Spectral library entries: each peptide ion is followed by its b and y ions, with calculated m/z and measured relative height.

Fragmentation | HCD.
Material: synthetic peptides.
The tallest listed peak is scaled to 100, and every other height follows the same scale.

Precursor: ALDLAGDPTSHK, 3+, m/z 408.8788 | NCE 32
147.113  11.00% "y1";
185.128  36.01% "b2";
284.172  25.00% "y2";
285.156  26.00% "y5^2+";
300.155  31.01% "b3";
342.669  3.00% "y6^2+";
371.204  21.00% "y3";
406.698  12.00% "y8^2+";
413.239  2.00% "b4";
472.251  15.00% "y4";
569.304  100.00% "y5";
684.331  8.00% "y6";
741.353  31.01% "y7";
812.390  39.99% "y8";
925.474  1.00% "y9"

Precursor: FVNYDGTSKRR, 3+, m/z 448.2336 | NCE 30
175.119  8.00% "y1";
247.144  6.00% "b2";
352.712  32.01% "y6^2+";
361.187  1.00% "b3";
410.225  6.00% "y7^2+";
491.757  13.00% "y8^2+";
548.778  100.00% "y9^2+";
598.313  27.00% "y10^2+"

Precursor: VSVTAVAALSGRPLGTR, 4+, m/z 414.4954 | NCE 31
175.119  9.00% "y1";
187.108  9.00% "b2";
272.166  10.00% "y5^2+";
286.176  4.00% "b3";
333.188  2.00% "y3";
378.727  15.00% "y7^2+";
387.224  1.00% "b4";
422.243  100.00% "y8^2+";
458.261  11.00% "b5";
478.785  54.00% "y9^2+";
514.304  37.01% "y10^2+";
543.325  12.00% "y5";
549.823  33.01% "y11^2+";
557.329  6.00% "b6";
599.357  5.00% "y12^2+";
628.366  3.00% "b7";
634.875  6.00% "y13^2+";
685.399  8.00% "y14^2+";
699.404  15.00% "b8";
843.480  2.00% "y8";
1112.642  2.00% "b12"

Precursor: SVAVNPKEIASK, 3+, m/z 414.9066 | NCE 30
147.113  9.00% "y1";
187.108  21.00% "b2";
234.145  8.00% "y2";
258.145  14.00% "b3";
305.182  5.00% "y3";
357.213  1.00% "b4";
386.732  4.00% "y7^2+";
418.266  4.00% "y4";
443.753  100.00% "y8^2+";
493.287  5.00% "y9^2+";
547.309  6.00% "y5";
772.456  3.00% "y7";
886.499  29.00% "y8"

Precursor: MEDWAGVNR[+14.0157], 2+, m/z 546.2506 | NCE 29
189.135  5.00% "y1";
261.090  34.01% "b2";
303.178  9.00% "y2";
376.117  40.99% "b3";
402.246  5.00% "y3";
459.267  73.00% "y4";
530.305  83.98% "y5";
562.197  5.00% "b4";
633.234  6.00% "b5";
716.384  48.00% "y6";
831.411  100.00% "y7";
960.453  26.00% "y8"

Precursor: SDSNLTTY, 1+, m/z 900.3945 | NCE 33
182.081  9.00% "y1";
203.066  58.01% "b2";
283.129  22.00% "y2";
290.098  30.00% "b3";
384.177  6.00% "y3";
404.141  77.00% "b4";
517.225  100.00% "b5";
618.273  28.00% "b6";
719.321  7.00% "b7"

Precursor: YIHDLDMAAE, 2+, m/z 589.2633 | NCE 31
148.060  100.00% "y1";
219.098  77.98% "y2";
290.135  6.00% "y3";
379.179  2.00% "b6^2+";
414.214  11.00% "b3";
444.700  6.00% "b7^2+";
480.218  6.00% "b8^2+";
515.737  2.00% "b9^2+";
529.241  14.00% "b4";
642.325  9.00% "b5";
757.352  41.99% "b6";
888.392  49.00% "b7";
959.429  64.99% "b8";
1030.466  20.00% "b9"

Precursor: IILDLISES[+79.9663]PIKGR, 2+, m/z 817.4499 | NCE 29
175.119  10.00% "y1";
227.175  85.01% "b2";
232.140  33.01% "y2";
340.259  10.00% "b3";
360.235  18.99% "y3";
455.286  100.00% "b4";
568.370  50.00% "b5";
570.372  60.01% "y5";
590.310  20.00% "y10^2+";
681.455  16.00% "b6";
704.366  54.00% "y12^2+";
737.371  23.00% "y6";
760.908  12.00% "y13^2+";
953.445  68.02% "y8";
1066.529  26.00% "y9";
1179.613  17.00% "y10";
1294.640  13.00% "y11";
1407.724  18.01% "y12"

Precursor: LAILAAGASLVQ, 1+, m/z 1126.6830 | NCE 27
147.076  6.00% "y1";
185.128  3.00% "b2";
246.145  24.00% "y2";
298.213  21.00% "b3";
359.229  4.00% "y3";
411.297  14.00% "b4";
446.261  5.00% "y4";
482.334  36.01% "b5";
517.298  13.00% "y5";
553.371  50.00% "b6";
574.320  74.02% "y6";
610.392  54.98% "b7";
645.357  54.98% "y7";
681.429  100.00% "b8";
716.394  22.00% "y8";
768.461  98.00% "b9";
829.478  10.00% "y9";
881.545  56.98% "b10";
942.562  4.00% "y10";
980.614  54.98% "b11"

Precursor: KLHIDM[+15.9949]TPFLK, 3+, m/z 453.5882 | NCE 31
147.113  46.00% "y1";
242.186  8.00% "b2";
252.663  26.00% "y4^2+";
260.197  36.01% "y2";
304.182  17.00% "b5^2+";
377.699  10.00% "b6^2+";
379.245  26.00% "b3";
407.265  20.00% "y3";
428.223  8.00% "b7^2+";
476.750  8.00% "b8^2+";
492.329  6.00% "b4";
504.318  100.00% "y4";
550.284  10.00% "b9^2+";
559.289  12.00% "y9^2+";
605.366  14.00% "y5";
606.826  3.00% "b10^2+";
607.356  10.00% "b5";
615.831  9.00% "y10^2+";
752.401  13.00% "y6";
754.392  2.00% "b6";
855.439  12.00% "b7";
867.428  15.00% "y7";
980.512  3.00% "y8";
1099.560  6.00% "b9"

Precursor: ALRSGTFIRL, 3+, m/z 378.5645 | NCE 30
132.102  18.01% "y1";
185.128  5.00% "b2";
288.203  54.00% "y2";
341.230  10.00% "b3";
401.287  100.00% "y3";
475.283  52.98% "y8^2+";
485.283  24.00% "b5";
531.825  56.01% "y9^2+";
548.355  62.99% "y4";
586.331  31.01% "b6";
649.403  6.00% "y5"

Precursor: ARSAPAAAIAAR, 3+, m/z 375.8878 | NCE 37
158.092  27.00% "b3^2+";
175.119  70.02% "y1";
193.611  2.00% "b4^2+";
215.642  2.00% "y4^2+";
228.146  16.00% "b2";
242.137  11.00% "b5^2+";
246.156  18.99% "y2";
277.656  4.00% "b6^2+";
313.174  3.00% "b7^2+";
315.178  17.00% "b3";
317.193  100.00% "y3";
386.215  74.02% "b4";
430.277  56.98% "y4";
483.267  5.00% "b5";
501.314  43.99% "y5";
554.305  60.99% "b6";
572.352  18.99% "y6";
625.342  37.01% "b7";
643.389  5.00% "y7";
696.379  13.00% "b8"

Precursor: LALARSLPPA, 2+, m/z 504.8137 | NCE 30
185.128  18.99% "b2";
187.108  25.00% "y2";
284.160  93.02% "y3";
298.213  2.00% "b3";
363.237  6.00% "b7^2+";
411.763  13.00% "b8^2+";
460.290  3.00% "b9^2+";
525.351  2.00% "b5";
612.383  15.00% "b6";
640.378  3.00% "y6";
711.415  14.00% "y7";
725.467  100.00% "b7";
822.520  3.00% "b8";
824.499  27.00% "y8";
895.536  10.00% "y9"

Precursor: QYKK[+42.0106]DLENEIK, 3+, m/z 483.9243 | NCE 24
147.113  34.01% "y1";
252.145  5.00% "y4^2+";
260.197  52.98% "y2";
292.129  1.00% "b2";
295.668  2.00% "b4^2+";
316.666  2.00% "y5^2+";
353.182  6.00% "b5^2+";
373.208  10.00% "y6^2+";
389.239  7.00% "y3";
409.724  3.00% "b6^2+";
420.224  8.00% "b3";
503.282  89.99% "y4";
515.774  3.00% "y8^2+";
531.267  2.00% "b8^2+";
579.822  25.00% "y9^2+";
595.788  9.00% "b9^2+";
632.325  100.00% "y5";
652.330  3.00% "b10^2+";
661.354  25.00% "y10^2+";
705.357  6.00% "b5";
745.409  28.00% "y6";
860.436  9.00% "y7";
1030.542  1.00% "y8"